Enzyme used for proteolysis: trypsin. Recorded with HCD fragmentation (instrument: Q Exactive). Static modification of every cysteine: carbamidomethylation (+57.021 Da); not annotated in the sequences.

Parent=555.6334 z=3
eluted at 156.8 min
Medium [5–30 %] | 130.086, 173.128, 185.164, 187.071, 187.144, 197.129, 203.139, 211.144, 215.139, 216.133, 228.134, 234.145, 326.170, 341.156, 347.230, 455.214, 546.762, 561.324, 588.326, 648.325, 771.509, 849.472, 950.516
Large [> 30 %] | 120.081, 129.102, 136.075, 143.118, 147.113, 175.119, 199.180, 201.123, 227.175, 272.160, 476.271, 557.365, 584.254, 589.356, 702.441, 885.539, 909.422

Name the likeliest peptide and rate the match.
#1 SKEQIETM(ox)LLELSK, 99%

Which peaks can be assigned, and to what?
y1 147.113; y2 234.145; y3 347.230; y4 476.271; y5 589.356; y6 702.441; y7 849.472; y8 950.516; b2 216.133; y1-H2O 129.102; y1-NH3 130.086

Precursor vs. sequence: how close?
Since the calculated m/z is 555.6307, the error works out to +4.9 ppm.

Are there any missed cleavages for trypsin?
No cut occurred after K2, so the count is 1.